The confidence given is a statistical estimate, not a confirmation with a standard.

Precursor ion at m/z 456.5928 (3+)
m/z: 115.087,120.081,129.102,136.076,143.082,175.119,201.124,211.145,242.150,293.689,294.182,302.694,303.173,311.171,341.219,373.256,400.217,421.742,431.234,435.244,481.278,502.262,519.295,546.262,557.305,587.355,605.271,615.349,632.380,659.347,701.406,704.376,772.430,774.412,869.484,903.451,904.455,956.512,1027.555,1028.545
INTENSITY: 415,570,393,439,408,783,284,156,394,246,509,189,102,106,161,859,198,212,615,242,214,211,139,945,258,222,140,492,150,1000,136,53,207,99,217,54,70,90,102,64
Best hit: AAVVASPLLDQQR, probability 99%
Mods: none
Formula: C59H102N18O19
Calculated monoisotopic mass: 1366.7569 Da
Precursor error: -0.2 ppm
Cleavages seen: 10 of 12
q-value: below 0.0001
Precursor neutral mass: 1366.757 Da
Fragment matches: y1 (175.12), y3 (431.23), y4 (546.26), y5 (659.35), y6 (772.43), y7 (869.48), y7++ (435.24), y8 (956.51), y9 (1027.56), b2 (143.08), b3 (242.15), b4 (341.22), b6-H2O (481.28), a2 (115.09), int. PL (211.15)

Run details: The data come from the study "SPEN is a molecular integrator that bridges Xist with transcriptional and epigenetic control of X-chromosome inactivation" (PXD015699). The specimen is from Mus musculus. Sample conditions: material: nuclear extract; extract: GFP-trap immunoprecipitate. Digestion enzyme: trypsin. The instrument in this experiment was Q Exactive HF-X; ions were fragmented by HCD.